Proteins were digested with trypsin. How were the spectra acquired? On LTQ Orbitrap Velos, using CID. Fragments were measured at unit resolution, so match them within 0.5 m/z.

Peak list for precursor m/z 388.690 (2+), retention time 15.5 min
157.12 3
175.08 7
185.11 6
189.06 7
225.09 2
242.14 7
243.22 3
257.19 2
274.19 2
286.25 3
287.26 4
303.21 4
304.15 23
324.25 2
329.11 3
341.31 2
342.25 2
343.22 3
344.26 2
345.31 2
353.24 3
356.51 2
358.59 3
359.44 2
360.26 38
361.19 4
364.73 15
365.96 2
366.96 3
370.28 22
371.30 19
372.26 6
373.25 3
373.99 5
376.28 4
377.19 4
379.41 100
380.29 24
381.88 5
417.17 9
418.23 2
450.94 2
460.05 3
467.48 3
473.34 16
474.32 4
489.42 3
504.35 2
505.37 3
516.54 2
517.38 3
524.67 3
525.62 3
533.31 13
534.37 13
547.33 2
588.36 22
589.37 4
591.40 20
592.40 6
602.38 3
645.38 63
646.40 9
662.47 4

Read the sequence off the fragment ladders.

Charge 2+ and m/z 388.690 put the neutral mass of the precursor at 775.365 Da.

y series, read from the C-terminus, starting from water plus a proton (19.018):
y1 175.08: +156.06 = R
y2 303.21: +128.13 = K/Q
y3 360.26: +57.05 = G
y4 473.34: +113.08 = L/I
y5 588.36: +115.02 = D
y6 645.38: +57.02 = G
Spacing between the final y ion and MH+: 130.99 = M

The b ions, taken from the N-terminus, build up from a proton (1.007):
b2 189.06: +188.05 = perhaps G + M, or S + T (order unknown)
b3 304.15: +115.09 = D
b4 417.17: +113.02 = L/I
b6 602.38: +185.21 = perhaps A + N, or G + K/Q (order unknown)
Gap from the last b ion to MH+ - H2O: 155.98 = R

The match is the peptide MGDLGQR. Its calculated mass is 775.365 Da. Caveat: nothing in these steps tells L from I or K from Q.

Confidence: 99%
Peaks accounted for: 157.12 = y1-H2O; 175.08 = y1; 189.06 = b2; 303.21 = y2; 304.15 = b3; 343.22 = y3-NH3; 360.26 = y3; 361.19 = y3 M+1; 379.41 = p-H2O^2; 417.17 = b4; 418.23 = b4 M+1; 473.34 = y4; 588.36 = y5; 589.37 = y5 M+1; 602.38 = b6; 645.38 = y6; 646.40 = y6 M+1